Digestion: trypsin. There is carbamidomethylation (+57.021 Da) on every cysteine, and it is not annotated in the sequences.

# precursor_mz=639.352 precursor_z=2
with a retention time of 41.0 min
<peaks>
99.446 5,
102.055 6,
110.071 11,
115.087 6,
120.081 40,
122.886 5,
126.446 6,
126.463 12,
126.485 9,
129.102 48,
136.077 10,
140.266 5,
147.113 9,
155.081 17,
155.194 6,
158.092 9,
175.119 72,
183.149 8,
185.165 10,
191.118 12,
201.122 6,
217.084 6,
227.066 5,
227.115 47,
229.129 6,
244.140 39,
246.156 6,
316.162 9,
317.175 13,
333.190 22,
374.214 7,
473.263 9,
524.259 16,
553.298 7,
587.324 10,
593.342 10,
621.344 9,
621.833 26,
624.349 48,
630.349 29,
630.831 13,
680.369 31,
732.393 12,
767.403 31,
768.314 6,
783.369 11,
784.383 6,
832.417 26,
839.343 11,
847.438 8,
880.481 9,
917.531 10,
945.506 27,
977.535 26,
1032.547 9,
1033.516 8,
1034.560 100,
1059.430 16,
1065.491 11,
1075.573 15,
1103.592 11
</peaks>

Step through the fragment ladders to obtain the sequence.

The precursor's neutral mass is 1276.689 Da, given m/z 639.352 and charge 2+.

y ions: C-terminus first, starting mass water plus a proton (19.018):
y1 175.119: +156.101 = R
y2 246.156: +71.037 = A
y3 333.190: +87.034 = S
y5 593.342: +260.152 = tentatively F + L/I, order unknown
y6 680.369: +87.027 = S
y7 767.403: +87.034 = S
y8 880.481: +113.078 = L/I
y9 977.535: +97.054 = P
y10 1034.560: +57.025 = G
From the final y ion to the whole peptide (MH+): 243.14 = tentatively D + K, or R + S, order unknown

Series: b; read from: N-terminus; start: a proton (1.007):
b2 244.140: +243.133 = tentatively D + K, or R + S, order unknown
b? 832.417: +588.277 = an unresolved gap
b? 945.506: +113.089 = L/I
b? 1032.547: +87.041 = S
b? 1103.592: +71.045 = A
Between the last b ion and the whole peptide (MH+ - H2O): 156.09 = R

The complement of y 593.342 lies 147.06 from b 832.417: F

From these steps alone: [243.133]GPLSSFLSAR. L = Leu or Ile.

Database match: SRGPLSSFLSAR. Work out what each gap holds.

The gap of 243.133 is SR, calculated 243.133.
Total: 1276.689 Da calculated, 1276.689 Da from the precursor.

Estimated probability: 99%
Explained peaks: 120.081 = Imm-F; 155.081 = int GP; 158.092 = y1-NH3; 175.119 = y1; 201.122 = int LS; 227.115 = b2-NH3; 229.129 = y2-NH3; 244.140 = b2; 246.156 = y2; 316.162 = y3-NH3; 333.190 = y3; 473.263 = b9^2; 587.324 = y11-NH3^2; 593.342 = y5; 630.349 = parent-H2O^2; 630.831 = parent-NH3^2; 680.369 = y6; 767.403 = y7; 832.417 = b8; 880.481 = y8; 945.506 = b9; 977.535 = y9; 1032.547 = b10; 1034.560 = y10; 1103.592 = b11